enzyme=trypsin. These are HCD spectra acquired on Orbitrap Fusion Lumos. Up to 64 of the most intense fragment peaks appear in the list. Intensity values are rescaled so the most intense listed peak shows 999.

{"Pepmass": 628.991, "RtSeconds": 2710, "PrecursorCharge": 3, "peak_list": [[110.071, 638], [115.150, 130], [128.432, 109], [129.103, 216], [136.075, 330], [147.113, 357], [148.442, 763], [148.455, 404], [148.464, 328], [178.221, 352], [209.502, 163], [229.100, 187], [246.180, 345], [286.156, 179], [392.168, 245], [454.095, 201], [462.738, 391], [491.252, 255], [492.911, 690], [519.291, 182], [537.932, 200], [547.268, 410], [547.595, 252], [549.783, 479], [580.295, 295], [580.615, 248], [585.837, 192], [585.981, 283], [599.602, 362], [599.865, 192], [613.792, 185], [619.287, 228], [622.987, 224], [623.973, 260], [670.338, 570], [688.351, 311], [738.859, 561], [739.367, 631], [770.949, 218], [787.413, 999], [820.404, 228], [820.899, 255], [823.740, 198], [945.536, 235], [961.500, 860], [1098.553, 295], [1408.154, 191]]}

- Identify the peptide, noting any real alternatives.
  ERPAYAVHGNMLHYVK - 99%

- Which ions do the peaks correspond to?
  y1 +K: 147.113
y2 +V: 246.180
y8: 961.500
y9 +H: 1098.553
y9++: 549.783
y15+++: 585.981
b2 +ER: 286.156
b6: 688.351
b7 +V: 787.413
b8++ +H: 462.738
b9++ +G: 491.252
b11++ +NM: 613.792
b12++ +L: 670.338
b13++ +H: 738.859
b14++ +Y: 820.404
y1-H2O: 129.103
parent-H2O+++: 622.987
imm. H: 110.071
imm. Y: 136.075
b13++ 13C: 739.367
b14++ 13C: 820.899